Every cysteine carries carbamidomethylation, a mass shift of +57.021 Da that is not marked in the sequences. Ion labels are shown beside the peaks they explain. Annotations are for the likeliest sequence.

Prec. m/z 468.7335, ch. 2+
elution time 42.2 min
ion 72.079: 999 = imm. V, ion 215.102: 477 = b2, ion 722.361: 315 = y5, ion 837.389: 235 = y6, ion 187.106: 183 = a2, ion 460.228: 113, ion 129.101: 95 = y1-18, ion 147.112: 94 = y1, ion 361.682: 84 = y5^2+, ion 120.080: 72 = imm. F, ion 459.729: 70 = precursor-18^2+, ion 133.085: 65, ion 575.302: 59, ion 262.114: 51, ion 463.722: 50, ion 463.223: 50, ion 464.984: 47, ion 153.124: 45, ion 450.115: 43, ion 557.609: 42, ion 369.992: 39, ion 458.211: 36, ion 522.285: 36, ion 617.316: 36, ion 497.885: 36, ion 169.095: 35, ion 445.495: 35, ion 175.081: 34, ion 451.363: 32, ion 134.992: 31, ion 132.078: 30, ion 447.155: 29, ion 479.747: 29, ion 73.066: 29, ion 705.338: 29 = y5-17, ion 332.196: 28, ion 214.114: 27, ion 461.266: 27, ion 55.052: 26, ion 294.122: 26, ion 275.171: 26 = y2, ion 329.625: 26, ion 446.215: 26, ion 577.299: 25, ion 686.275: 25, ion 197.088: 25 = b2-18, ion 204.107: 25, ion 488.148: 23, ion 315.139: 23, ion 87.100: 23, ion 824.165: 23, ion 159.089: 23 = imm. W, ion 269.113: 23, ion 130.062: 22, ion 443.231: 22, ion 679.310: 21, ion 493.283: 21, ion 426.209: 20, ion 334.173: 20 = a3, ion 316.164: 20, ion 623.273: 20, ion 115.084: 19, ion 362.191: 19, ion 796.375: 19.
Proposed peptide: VDFNWQK, 0.95
PTMs: none
Molecular formula: C44H61N11O12
Precursor error: +2.5 ppm
Backbone bonds with an ion: 4 of 6
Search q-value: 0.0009
Precursor neutral mass: 935.452 Da

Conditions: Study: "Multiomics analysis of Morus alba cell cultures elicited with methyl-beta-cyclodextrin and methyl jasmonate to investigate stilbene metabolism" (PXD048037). Sample: Morus alba. Recorded for this sample: material: suspension culture cells; extract: total protein, phenol extraction, tryptic digest; time: 72 h. The proteins were cleaved with trypsin. These are CID spectra acquired on 6550 iFunnel Q-TOF LC/MS.